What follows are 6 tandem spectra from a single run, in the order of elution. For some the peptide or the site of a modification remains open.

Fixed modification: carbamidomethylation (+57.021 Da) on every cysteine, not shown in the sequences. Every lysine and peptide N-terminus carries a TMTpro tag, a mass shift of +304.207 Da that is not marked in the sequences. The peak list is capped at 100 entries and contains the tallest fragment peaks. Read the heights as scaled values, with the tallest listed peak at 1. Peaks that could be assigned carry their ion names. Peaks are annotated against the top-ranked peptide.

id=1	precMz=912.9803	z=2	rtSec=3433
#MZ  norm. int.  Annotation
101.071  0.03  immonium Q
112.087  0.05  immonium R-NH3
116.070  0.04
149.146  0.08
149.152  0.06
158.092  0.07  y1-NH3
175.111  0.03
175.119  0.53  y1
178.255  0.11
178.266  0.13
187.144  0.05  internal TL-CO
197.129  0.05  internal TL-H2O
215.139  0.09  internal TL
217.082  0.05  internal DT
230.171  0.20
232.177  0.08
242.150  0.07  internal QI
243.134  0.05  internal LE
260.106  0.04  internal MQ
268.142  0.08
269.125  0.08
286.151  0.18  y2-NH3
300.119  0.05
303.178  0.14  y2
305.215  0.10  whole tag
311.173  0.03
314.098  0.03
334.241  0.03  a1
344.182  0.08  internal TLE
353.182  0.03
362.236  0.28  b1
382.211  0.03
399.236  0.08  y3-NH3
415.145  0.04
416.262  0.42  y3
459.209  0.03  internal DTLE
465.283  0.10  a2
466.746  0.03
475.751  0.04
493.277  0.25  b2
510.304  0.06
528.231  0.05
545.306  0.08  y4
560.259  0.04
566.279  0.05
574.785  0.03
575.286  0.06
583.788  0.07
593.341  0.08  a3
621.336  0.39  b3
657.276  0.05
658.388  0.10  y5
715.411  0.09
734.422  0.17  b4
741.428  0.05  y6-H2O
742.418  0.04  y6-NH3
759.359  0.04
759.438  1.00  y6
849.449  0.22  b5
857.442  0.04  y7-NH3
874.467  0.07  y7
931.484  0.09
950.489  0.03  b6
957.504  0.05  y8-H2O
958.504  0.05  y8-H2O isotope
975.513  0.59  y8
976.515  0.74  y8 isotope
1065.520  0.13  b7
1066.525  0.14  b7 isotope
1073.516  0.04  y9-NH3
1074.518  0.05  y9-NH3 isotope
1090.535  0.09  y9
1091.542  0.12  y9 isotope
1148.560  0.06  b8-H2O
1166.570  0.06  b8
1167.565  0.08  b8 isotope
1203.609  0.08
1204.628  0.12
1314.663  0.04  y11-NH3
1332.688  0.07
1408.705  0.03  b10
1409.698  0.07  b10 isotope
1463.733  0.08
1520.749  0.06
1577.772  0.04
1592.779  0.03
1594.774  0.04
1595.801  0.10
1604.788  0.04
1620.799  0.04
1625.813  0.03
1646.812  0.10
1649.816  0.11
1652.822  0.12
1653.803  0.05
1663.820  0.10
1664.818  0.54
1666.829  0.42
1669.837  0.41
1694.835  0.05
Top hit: GMQIDTDTLEIQR isolated at M+1
Confidence: 99%
Monoisotopic mass: 1822.9420 Da
Protein's organism: Mus musculus

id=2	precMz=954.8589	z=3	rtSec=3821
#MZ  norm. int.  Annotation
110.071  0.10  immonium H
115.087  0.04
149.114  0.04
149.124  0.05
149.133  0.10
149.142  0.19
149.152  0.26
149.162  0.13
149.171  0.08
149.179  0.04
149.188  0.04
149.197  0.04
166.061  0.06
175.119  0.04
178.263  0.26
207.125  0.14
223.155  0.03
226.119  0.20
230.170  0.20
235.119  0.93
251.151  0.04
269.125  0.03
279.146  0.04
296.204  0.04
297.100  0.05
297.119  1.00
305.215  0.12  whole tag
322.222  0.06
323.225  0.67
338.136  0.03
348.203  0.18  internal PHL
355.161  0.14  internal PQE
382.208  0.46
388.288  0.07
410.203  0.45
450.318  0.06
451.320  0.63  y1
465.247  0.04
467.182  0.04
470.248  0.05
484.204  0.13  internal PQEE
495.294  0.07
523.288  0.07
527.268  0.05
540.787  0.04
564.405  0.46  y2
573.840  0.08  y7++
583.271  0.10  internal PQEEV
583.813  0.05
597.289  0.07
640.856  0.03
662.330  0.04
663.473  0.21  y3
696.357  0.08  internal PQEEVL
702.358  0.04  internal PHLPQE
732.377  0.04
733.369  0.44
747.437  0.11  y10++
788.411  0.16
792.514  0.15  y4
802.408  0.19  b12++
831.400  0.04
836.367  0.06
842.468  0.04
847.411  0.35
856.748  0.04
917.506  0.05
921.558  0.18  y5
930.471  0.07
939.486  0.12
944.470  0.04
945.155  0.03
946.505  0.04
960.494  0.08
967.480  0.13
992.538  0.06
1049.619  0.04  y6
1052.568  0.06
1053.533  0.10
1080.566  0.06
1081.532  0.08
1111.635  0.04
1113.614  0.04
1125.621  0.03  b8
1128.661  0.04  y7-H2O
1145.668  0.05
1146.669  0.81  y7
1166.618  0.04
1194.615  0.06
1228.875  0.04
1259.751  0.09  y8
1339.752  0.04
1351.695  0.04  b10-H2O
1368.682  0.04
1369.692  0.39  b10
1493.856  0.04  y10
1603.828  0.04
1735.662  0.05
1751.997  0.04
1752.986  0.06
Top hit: QGQIIN(-nh3)PSEDPHLPQEEVLK
Confidence: 35%
Alternative assignments: Q(-nh3)GQIINPSEDPHLPQEEVLK - 20%; QGQ(-nh3)IINPSEDPHLPQEEVLK - 20%; another sequence or form - 25%
Too few site-determining ions to place the modification firmly.

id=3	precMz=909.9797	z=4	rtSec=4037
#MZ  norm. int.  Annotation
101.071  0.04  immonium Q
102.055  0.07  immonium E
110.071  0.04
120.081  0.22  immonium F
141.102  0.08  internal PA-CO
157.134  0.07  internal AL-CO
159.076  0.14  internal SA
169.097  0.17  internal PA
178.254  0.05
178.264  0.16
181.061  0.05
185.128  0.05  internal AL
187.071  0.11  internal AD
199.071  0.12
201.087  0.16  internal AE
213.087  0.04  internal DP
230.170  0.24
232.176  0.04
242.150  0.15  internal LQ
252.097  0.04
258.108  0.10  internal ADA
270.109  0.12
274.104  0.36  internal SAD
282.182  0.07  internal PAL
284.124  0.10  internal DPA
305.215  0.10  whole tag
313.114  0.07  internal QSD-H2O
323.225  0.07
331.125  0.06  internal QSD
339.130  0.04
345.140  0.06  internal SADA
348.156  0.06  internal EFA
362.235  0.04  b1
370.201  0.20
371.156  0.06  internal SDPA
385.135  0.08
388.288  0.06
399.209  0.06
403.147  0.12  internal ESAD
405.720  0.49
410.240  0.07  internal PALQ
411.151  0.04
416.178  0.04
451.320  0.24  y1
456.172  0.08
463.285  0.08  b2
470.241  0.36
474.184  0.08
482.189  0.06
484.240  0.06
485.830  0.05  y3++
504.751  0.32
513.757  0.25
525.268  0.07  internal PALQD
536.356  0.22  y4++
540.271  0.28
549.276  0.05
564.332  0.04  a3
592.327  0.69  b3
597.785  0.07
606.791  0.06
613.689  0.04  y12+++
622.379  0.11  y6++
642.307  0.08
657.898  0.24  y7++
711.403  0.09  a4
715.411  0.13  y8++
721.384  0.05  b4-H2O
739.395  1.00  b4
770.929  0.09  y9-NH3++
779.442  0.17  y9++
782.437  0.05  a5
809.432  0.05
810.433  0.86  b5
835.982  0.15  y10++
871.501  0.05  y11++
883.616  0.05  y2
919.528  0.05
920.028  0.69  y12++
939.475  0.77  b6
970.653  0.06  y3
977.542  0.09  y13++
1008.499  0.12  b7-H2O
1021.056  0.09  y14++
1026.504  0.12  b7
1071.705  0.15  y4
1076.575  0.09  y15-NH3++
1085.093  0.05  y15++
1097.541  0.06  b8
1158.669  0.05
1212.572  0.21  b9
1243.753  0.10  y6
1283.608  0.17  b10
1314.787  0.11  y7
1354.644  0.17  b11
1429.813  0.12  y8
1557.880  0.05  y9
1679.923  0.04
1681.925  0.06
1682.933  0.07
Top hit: GTEFAESADAALQSDPALQDAGDTSKK isolated at M+1
Confidence: 99%
Monoisotopic mass: 3634.8784 Da
Protein's organism: Mus musculus

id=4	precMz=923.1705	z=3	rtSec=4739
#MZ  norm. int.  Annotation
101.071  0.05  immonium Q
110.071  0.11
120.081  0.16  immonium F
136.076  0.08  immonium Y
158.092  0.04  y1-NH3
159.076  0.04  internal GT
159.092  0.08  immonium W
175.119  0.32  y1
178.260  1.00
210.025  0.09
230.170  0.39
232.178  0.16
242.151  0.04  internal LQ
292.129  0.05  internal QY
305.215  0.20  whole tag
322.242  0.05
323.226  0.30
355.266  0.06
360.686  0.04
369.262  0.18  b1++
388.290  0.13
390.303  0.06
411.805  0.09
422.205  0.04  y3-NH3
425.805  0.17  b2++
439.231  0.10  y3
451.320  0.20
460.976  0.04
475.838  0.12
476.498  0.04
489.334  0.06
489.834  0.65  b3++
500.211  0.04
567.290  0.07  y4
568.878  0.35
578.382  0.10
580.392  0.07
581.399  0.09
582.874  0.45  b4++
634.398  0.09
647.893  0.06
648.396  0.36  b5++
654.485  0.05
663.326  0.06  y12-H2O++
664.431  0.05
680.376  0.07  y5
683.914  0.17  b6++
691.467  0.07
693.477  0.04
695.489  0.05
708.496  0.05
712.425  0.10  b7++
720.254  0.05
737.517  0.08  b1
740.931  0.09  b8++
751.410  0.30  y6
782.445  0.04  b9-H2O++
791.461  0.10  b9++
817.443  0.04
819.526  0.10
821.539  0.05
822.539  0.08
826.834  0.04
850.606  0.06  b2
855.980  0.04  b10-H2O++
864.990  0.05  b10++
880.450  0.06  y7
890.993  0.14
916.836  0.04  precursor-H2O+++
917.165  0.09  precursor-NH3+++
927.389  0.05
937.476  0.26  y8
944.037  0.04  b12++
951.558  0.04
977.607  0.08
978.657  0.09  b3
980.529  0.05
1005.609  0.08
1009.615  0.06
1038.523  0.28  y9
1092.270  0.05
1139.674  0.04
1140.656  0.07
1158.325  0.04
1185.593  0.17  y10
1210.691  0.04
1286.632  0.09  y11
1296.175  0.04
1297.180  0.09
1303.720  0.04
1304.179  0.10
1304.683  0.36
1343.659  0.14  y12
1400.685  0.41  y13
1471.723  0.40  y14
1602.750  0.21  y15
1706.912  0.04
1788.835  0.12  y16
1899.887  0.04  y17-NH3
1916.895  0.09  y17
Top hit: KLQWMAGGTFTGEALQYTR isolated at M+1
Confidence: 99%
Monoisotopic mass: 2765.4820 Da
Protein's organism: Mus musculus

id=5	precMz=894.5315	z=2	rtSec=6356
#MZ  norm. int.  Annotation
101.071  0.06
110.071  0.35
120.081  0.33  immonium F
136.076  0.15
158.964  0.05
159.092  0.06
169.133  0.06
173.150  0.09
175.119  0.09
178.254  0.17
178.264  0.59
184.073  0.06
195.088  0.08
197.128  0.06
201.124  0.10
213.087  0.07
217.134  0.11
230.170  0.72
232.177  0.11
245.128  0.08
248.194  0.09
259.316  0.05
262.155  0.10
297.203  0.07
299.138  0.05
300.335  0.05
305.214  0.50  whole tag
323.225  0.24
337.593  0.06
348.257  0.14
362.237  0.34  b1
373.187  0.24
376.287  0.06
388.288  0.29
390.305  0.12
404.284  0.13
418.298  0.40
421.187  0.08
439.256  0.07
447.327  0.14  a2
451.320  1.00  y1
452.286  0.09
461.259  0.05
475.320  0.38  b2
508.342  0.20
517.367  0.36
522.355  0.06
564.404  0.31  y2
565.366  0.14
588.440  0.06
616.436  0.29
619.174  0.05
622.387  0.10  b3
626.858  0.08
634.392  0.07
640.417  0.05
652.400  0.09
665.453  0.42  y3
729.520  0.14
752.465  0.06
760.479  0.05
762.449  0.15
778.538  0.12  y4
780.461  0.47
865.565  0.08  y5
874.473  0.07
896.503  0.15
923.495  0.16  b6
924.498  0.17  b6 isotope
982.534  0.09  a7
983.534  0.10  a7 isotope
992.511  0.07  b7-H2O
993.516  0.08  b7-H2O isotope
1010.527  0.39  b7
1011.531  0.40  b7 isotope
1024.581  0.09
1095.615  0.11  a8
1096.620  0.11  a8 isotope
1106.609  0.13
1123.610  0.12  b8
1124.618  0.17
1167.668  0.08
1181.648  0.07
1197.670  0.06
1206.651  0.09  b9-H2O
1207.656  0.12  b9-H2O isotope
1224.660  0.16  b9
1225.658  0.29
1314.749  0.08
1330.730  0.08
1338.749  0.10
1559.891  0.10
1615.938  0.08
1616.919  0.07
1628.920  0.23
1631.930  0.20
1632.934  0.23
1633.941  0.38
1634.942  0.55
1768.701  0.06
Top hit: GIFN(-nh3)GFSITLK
Confidence: 70%
Alternative assignments: another sequence or form - 30%

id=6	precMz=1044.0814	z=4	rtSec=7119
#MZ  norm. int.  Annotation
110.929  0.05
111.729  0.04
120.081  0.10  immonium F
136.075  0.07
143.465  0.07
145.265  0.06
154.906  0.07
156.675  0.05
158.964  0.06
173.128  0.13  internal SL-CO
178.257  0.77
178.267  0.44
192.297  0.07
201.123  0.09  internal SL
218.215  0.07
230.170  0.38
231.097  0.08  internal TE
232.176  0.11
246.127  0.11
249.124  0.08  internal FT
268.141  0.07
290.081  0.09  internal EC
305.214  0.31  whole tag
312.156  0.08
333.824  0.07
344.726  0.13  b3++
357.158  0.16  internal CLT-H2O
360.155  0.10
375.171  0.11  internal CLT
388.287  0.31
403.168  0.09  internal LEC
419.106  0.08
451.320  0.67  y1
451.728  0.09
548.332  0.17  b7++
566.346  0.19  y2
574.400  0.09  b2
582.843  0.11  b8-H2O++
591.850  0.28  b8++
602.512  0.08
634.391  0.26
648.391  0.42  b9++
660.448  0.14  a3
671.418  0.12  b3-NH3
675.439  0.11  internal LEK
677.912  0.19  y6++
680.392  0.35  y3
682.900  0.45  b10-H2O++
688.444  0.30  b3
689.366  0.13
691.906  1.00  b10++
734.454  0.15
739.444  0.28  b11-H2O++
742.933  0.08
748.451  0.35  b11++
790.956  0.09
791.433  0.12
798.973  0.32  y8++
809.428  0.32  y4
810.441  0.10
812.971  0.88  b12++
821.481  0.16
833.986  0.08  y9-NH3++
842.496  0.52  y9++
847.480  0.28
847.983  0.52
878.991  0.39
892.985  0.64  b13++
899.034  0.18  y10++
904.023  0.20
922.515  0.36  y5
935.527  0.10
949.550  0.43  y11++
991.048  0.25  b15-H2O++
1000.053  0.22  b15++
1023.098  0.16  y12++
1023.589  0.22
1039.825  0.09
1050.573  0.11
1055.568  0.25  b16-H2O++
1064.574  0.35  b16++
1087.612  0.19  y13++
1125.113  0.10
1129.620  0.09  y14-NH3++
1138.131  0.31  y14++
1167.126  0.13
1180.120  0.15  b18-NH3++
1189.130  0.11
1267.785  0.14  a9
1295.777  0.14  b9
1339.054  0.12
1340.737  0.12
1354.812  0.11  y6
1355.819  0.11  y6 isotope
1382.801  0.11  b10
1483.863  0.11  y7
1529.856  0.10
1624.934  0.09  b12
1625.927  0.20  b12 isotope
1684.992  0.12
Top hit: LRNPPVNSLSLECLTEFTISLEKLENDK isolated at M+1
Confidence: 99%
Monoisotopic mass: 4171.3020 Da
Protein's organism: Mus musculus

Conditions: Material from Mus musculus was analysed. Cleaved with trypsin. Fragmentation was carried out by HCD, with Orbitrap Fusion Lumos as the instrument.